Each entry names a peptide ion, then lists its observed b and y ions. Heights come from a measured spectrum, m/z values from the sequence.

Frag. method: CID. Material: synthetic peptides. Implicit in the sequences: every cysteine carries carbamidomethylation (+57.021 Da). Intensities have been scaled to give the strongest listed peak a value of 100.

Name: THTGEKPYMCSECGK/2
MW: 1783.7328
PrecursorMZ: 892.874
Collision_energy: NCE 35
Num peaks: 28
340.162 7 b3
364.165 16 y3
397.183 3 b4
493.208 3 y4
526.226 22 b5
580.240 5 y5
630.265 2 y10(2+)
646.774 1 b11(2+)
654.321 38 b6
723.297 5 y12(2+)
740.270 11 y6
751.373 1 b7
773.820 34 y13(2+)
791.310 8 b13(2+)
819.821 13 b14(2+)
842.350 20 y14(2+)
871.311 29 y7
1034.374 2 y8
1045.477 5 b9
1131.427 100 y9
1205.508 4 b10
1259.522 22 y10
1292.540 3 b11
1388.564 5 y11
1421.582 15 b12
1445.586 20 y12
1546.633 17 y13
1581.613 2 b13

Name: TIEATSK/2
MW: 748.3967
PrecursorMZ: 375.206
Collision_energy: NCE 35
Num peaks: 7
215.139 37 b2
324.682 2 y6(2+)
335.193 1 y3
344.182 3 b3
406.230 6 y4
535.272 100 y5
648.356 2 y6

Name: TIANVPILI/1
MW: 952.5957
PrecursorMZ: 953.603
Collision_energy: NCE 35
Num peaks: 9
400.219 2 b4
455.323 100 y4
499.287 28 b5
554.391 5 y5
596.340 2 b6
668.434 6 y6
709.424 25 b7
739.471 9 y7
822.508 75 b8

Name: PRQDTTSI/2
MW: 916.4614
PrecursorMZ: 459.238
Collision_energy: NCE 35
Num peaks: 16
132.102 4 y1
219.134 67 y2
254.161 10 b2
299.651 3 b5(2+)
320.182 12 y3
350.175 17 b6(2+)
382.220 23 b3
393.691 91 b7(2+)
410.712 5 y7(2+)
421.229 8 y4
497.247 19 b4
598.294 37 b5
664.315 8 y6
699.342 100 b6
786.374 50 b7
820.416 3 y7

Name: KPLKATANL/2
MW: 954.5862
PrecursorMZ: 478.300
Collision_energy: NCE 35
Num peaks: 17
226.155 9 b2
246.145 9 y2
317.182 4 y3
339.239 14 b3
355.732 2 b7(2+)
412.753 38 b8(2+)
414.253 47 y8(2+)
418.230 3 y4
467.334 7 b4
489.267 2 y5
538.371 6 b5
617.362 10 y6
639.419 5 b6
710.456 20 b7
730.446 17 y7
824.499 4 b8
827.499 100 y8

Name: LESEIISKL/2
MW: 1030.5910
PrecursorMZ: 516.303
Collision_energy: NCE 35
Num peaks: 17
230.660 1 y4(2+)
243.134 40 b2
260.197 8 y2
330.166 9 b3
347.229 26 y3
395.239 2 y7(2+)
450.755 68 b8(2+)
459.209 13 b4
460.313 30 y4
572.293 30 b5
573.397 16 y5
685.377 44 b6
702.440 7 y6
772.409 20 b7
789.472 100 y7
900.504 44 b8
918.514 5 y8

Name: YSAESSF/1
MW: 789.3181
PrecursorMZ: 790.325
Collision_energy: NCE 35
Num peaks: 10
251.103 5 b2
253.118 18 y2
322.140 13 b3
340.150 11 y3
451.182 100 b4
469.193 19 y4
538.214 59 b5
540.230 35 y5
625.246 95 b6
627.262 9 y6

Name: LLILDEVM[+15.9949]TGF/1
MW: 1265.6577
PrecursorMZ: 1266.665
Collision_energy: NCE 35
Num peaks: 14
453.344 12 b4
471.191 13 y4
568.370 12 b5
570.259 24 y5
697.413 25 b6
699.302 11 y6
796.482 96 b7
814.329 18 y7
927.413 36 y8
943.517 79 b8
1040.497 20 y9
1044.565 100 b9
1101.586 88 b10
1153.581 2 y10

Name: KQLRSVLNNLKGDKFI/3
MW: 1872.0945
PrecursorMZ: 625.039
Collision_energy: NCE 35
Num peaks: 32
279.170 7 y2
356.727 1 b6(2+)
407.265 3 y3
413.269 3 b7(2+)
467.771 1 y8(2+)
470.290 3 b8(2+)
522.292 2 y4
524.793 5 y9(2+)
526.346 3 b4
527.312 11 b9(2+)
579.314 7 y5
581.335 100 y10(2+)
583.854 7 b10(2+)
613.378 13 b5
630.869 1 y11(2+)
647.901 8 b11(2+)
676.412 3 b12(2+)
707.409 10 y6
712.446 2 b6
733.926 22 b13(2+)
752.436 2 y13(2+)
797.973 51 b14(2+)
808.978 5 y14(2+)
820.493 3 y7
825.531 4 b7
871.507 16 b15(2+)
873.007 13 y15(2+)
934.536 2 y8
939.573 2 b8
1048.579 2 y9
1053.616 2 b9
1166.700 2 b10

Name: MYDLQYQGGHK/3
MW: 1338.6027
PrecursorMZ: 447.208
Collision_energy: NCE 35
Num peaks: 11
295.111 7 b2
345.172 2 y6(2+)
398.215 3 y4
409.201 1 y7(2+)
410.138 2 b3
465.743 6 y8(2+)
523.222 44 b4
526.273 2 y5
604.788 100 y10(2+)
651.281 2 b5
689.337 3 y6

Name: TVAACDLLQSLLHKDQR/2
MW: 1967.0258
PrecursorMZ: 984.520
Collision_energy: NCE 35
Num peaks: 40
303.178 57 y2
343.198 3 b4
418.204 20 y3
498.783 2 y8(2+)
503.228 2 b5
546.299 26 y4
562.812 1 y9(2+)
618.255 9 b6
619.354 4 y10(2+)
675.896 20 y11(2+)
683.358 76 y5
711.874 2 b13(2+)
731.339 2 b7
733.410 7 y12(2+)
775.922 3 b14(2+)
796.442 59 y6
813.425 13 y13(2+)
833.435 3 b15(2+)
844.423 7 b8
848.944 17 y14(2+)
884.462 57 y15(2+)
897.464 3 b16(2+)
909.526 31 y7
933.996 6 y16(2+)
972.482 3 b9
996.559 56 y8
1059.514 6 b10
1124.617 54 y9
1172.598 3 b11
1237.701 39 y10
1285.682 3 b12
1350.785 44 y11
1422.741 30 b13
1465.812 18 y12
1550.836 32 b14
1625.843 9 y13
1665.863 100 b15
1696.880 3 y14
1767.917 4 y15
1793.921 7 b16

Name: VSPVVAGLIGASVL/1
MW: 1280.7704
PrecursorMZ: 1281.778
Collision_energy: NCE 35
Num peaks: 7
723.440 12 b8
836.524 35 b9
893.545 13 b10
964.583 100 b11
1051.615 18 b12
1095.677 7 y12
1150.683 48 b13

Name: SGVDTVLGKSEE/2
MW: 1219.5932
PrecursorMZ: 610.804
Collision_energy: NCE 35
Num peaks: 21
244.129 3 b3
277.103 3 y2
359.156 12 b4
364.135 9 y3
429.240 2 b9(2+)
460.204 11 b5
472.756 4 b10(2+)
492.230 13 y4
537.277 15 b11(2+)
538.777 6 y10(2+)
549.251 100 y5
559.272 36 b6
662.336 89 y6
672.356 43 b7
729.378 6 b8
761.404 19 y7
857.473 21 b9
862.452 12 y8
944.505 12 b10
977.479 17 y9
1073.547 33 b11

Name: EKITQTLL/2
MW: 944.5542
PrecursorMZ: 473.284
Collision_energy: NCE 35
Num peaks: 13
245.186 29 y2
258.145 7 b2
346.234 93 y3
351.195 2 b6(2+)
371.229 18 b3
407.737 75 b7(2+)
408.763 25 y7(2+)
575.340 36 y5
600.335 57 b5
688.424 38 y6
701.383 20 b6
814.467 100 b7
816.519 2 y7